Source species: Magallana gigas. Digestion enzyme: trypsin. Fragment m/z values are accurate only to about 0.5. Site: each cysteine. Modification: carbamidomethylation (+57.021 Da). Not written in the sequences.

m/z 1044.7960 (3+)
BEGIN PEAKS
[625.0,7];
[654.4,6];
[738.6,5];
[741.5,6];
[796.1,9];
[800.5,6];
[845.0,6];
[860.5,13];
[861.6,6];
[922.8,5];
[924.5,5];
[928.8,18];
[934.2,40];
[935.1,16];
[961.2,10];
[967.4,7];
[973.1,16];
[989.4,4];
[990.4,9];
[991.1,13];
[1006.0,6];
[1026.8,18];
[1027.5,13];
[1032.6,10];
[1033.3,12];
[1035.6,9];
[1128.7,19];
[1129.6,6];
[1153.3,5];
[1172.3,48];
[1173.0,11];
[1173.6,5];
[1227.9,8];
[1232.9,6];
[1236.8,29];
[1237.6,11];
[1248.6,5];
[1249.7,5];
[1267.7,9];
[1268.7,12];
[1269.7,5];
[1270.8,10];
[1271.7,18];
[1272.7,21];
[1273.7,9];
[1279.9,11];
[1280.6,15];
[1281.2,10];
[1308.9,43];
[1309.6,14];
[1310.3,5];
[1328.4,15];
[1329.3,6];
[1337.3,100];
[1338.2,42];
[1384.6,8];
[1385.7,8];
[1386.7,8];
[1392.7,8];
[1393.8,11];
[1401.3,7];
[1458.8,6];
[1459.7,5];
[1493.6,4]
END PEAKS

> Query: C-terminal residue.
Arginine (R)

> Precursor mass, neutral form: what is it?
3131.366 Da, calculated as (m/z − 1.00728) × 3.

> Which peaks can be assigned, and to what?
y6 = 654.4, y11 = 1248.6, y13^2 = 738.6, y14^2 = 796.1, y15^2 = 860.5, y16^2 = 934.2, y19^2 = 1128.7, y20^2 = 1172.3, y21^2 = 1236.8, y22^2 = 1280.6, y23^2 = 1308.9, y24^2 = 1337.3, y25^2 = 1401.3, y26^3 = 973.1, b11 = 1153.3, b21-H2O^2 = 1173.6, y17^2 or b18-H2O^2 = 990.4, y11+i = 1249.7

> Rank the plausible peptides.
TDDQGGSESFEIFEDNILTHQDSSAFSR
Confidence: firm
Lower-ranked matches: none in contention

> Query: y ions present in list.
y6, y11, y13, y14, y15, y16, y19, y20, y21, y22, y23, y24, y25 and y26.